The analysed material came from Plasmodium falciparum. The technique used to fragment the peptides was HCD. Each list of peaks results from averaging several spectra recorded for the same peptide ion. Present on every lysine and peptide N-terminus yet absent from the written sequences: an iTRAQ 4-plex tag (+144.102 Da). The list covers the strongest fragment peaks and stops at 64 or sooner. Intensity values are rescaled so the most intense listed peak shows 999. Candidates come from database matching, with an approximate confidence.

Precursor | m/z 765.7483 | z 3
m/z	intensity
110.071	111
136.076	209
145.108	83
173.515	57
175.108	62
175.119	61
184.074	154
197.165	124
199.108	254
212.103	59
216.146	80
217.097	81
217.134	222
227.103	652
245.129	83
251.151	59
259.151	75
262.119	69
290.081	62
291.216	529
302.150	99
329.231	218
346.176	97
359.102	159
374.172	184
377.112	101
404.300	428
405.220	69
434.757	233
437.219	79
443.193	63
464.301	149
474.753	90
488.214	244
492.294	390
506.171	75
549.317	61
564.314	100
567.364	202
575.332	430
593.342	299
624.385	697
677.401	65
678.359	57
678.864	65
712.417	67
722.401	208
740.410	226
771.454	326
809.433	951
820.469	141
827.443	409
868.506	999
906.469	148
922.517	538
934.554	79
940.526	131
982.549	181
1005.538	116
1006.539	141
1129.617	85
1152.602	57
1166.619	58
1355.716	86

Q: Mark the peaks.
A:
291.216 → y1+
404.300 → y2+
567.364 → y3+
624.385 → y4+
771.454 → y5+
868.506 → y6+
434.757 → y6++
982.549 → y7+
1129.617 → y8+
1355.716 → y10+
678.359 → y10++
216.146 → b1+
329.231 → b2+
492.294 → b3+
593.342 → b4+
740.410 → b5+
827.443 → b6+
940.526 → b7+
1166.619 → b9+
575.332 → b4-H2O+
722.401 → b5-H2O+
809.433 → b6-H2O+
922.517 → b7-H2O+
464.301 → a3+
712.417 → a5+
199.108 → internal PE-CO
212.103 → internal NP
217.134 → internal PF-CO
227.103 → internal PE
245.129 → internal PF
262.119 → internal FN
302.150 → internal PFG
374.172 → internal PEF
488.214 → internal PEFN
136.076 → Y immonium
145.108 → tag ion
678.864 → y10++ isotope

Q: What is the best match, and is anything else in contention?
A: ALYTFSLPEFNPFGYLK
Assignment confidence: 0.99